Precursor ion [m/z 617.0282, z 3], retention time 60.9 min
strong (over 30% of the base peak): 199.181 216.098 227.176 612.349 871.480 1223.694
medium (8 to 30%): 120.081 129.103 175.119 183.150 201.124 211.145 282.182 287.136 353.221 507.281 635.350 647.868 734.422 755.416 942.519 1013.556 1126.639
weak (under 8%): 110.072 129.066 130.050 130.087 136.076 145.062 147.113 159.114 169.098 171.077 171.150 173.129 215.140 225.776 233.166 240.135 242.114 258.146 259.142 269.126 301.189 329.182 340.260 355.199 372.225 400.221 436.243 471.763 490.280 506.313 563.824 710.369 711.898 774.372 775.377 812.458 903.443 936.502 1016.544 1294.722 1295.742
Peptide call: LILSGAAPLAAHVEAFLR - 99%
Mods: none
Elemental formula: C86H141N23O22
Theoretical neutral mass: 1848.0622 Da
Cleavages seen: 13 of 17
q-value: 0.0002
Precursor neutral mass: 1848.063 Da
Stretches of unproven order: G5-A6, A15-L17
Peak assignments: [(199.181, "a2"), (1223.694, "y11"), (612.349, "y11^2"), (227.176, "b2"), (871.480, "y7"), (216.098, "int. SGA"), (942.519, "y8"), (1013.556, "y9"), (734.422, "y6"), (120.081, "imm(F)"), (635.350, "y5"), (287.136, "int. SGAA"), (183.150, "int. PL-CO"), (175.119, "y1"), (282.182, "int. APL"), (211.145, "int. PL"), (1126.639, "y10"), (507.281, "y9^2"), (647.868, "y12^2"), (201.124, "int. LS"), (755.416, "y15^2"), (353.221, "int. AAPL"), (240.135, "int. AAP"), (436.243, "y7^2"), (110.072, "imm(H)"), (711.898, "y14^2"), (506.313, "y4"), (329.182, "int. LSGA"), (173.129, "int. LS-CO"), (563.824, "y10^2"), (1294.722, "y12"), (145.062, "int. SG"), (258.146, "int. LSG"), (490.280, "int. PLAAH"), (169.098, "int. AP"), (340.260, "b3"), (129.066, "int. GA"), (471.763, "y8^2")]

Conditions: Digestion protease: trypsin. The spectra were recorded with HCD fragmentation.